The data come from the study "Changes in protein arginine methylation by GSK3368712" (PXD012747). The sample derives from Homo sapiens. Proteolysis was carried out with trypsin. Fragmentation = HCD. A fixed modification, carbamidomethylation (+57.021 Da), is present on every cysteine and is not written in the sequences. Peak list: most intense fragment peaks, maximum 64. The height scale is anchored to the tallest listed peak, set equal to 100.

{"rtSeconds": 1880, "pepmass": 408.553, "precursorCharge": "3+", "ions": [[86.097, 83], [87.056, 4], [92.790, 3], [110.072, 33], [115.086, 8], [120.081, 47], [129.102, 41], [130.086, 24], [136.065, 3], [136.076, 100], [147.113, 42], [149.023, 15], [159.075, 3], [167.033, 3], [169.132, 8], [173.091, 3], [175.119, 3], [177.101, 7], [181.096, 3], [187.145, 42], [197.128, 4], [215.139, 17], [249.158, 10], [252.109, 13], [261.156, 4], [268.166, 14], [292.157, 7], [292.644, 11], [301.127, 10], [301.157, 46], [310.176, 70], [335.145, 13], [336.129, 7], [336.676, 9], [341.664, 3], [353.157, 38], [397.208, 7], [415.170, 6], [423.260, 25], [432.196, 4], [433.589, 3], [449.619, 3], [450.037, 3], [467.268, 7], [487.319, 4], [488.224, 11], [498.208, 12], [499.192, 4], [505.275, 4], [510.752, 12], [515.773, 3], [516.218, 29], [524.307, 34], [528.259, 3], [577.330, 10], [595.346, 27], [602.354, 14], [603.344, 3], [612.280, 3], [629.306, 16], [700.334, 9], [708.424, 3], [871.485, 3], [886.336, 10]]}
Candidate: TNHYLATLYK [99%]
PTMs: none; Elemental formula: C57H86N14O16; Bond coverage: 7 of 9; Protein: High affinity 3',5'-cyclic-AMP phosphodiesterase 7A (PDE7A, Q13946); Protein positions: 267-276; Taxon: Homo sapiens; Precursor neutral mass: 1222.637 Da
Assignments: 86.097 -> immonium L/I, 87.056 -> immonium N, 110.072 -> immonium H, 129.102 -> y1-H2O, 130.086 -> y1-NH3, 136.076 -> immonium Y, 147.113 -> y1, 173.091 -> int AT, 187.145 -> int TL-CO, 197.128 -> int TL-H2O, 215.139 -> int TL, 252.109 -> int NH, 301.127 -> int HY, 310.176 -> y2, 335.145 -> b3-H2O, 336.129 -> b3-NH3, 341.664 -> b6-H2O++, 353.157 -> b3, 415.170 -> int NHY, 423.260 -> y3, 488.224 -> a4, 498.208 -> b4-H2O, 499.192 -> b4-NH3, 516.218 -> b4, 524.307 -> y4, 528.259 -> int NHYL, 577.330 -> y5-H2O, 595.346 -> y5, 612.280 -> b5-NH3, 629.306 -> b5, 700.334 -> b6, 708.424 -> y6, 871.485 -> y7